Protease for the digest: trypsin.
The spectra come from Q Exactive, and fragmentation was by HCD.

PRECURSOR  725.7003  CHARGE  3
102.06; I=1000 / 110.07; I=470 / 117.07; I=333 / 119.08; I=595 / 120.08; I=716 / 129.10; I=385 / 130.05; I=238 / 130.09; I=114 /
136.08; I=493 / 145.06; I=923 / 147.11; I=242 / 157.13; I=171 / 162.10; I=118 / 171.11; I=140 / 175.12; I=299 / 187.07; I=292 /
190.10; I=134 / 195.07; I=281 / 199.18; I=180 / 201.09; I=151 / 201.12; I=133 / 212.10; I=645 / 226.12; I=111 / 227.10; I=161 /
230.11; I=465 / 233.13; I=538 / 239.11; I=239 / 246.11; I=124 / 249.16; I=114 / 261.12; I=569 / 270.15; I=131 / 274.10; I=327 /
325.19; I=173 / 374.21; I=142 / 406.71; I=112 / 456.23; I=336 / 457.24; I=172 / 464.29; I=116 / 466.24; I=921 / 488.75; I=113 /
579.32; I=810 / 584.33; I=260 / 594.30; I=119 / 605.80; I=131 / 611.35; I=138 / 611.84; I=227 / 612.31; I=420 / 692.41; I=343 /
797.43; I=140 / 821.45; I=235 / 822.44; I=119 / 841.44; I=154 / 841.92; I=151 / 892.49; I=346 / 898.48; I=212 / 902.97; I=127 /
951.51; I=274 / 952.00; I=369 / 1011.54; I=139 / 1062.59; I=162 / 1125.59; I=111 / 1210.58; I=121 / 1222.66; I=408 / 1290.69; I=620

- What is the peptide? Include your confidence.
  SGEPYITHPMAVAEILGSFR (very strong, 99%)

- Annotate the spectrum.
  102.06 (immonium E) | 145.06 (b2) | 466.24 (y4) | 579.32 (y5) | 120.08 (immonium F) | 1290.69 (y12) | 136.08 (immonium Y) | 110.07 (immonium H) | 612.31 (int(PYITH)) | 892.49 (y8) | 692.41 (y6) | 117.07 (a2) | 274.10 (b3) | 175.12 (y1) | 821.45 (y7) | 1062.59 (y10) | 374.21 (int(PYI)) | 902.97 (y16^2) | 246.11 (a3)

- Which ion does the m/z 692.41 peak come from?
  You are looking at y6 at m/z 692.41, which corresponds to the last 6 residues (ILGSFR), charge 1+.

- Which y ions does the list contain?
  y1, y4, y5, y6, y7, y8, y10, y12 and y16.